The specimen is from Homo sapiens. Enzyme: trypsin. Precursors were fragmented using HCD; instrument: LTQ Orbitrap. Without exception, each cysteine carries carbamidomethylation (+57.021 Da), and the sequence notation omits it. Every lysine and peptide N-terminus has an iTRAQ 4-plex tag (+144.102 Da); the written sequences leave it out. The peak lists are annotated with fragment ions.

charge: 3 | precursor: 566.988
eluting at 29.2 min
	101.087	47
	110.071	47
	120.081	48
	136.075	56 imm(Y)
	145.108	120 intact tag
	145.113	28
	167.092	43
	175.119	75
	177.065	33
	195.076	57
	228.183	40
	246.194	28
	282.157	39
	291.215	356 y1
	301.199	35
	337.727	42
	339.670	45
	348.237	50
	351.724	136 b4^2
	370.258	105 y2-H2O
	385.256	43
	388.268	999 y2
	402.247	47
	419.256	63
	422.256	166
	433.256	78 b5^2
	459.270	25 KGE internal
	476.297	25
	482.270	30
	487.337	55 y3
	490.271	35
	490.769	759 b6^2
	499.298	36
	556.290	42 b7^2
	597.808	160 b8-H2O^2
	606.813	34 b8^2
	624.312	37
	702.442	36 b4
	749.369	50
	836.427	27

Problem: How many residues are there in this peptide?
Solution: Peptide length = 11 residues.

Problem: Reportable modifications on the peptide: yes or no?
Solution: No, none to report.

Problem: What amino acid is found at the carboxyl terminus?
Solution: That is lysine (K).

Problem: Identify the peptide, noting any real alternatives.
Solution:
1) VKGEYDMTVPK	99%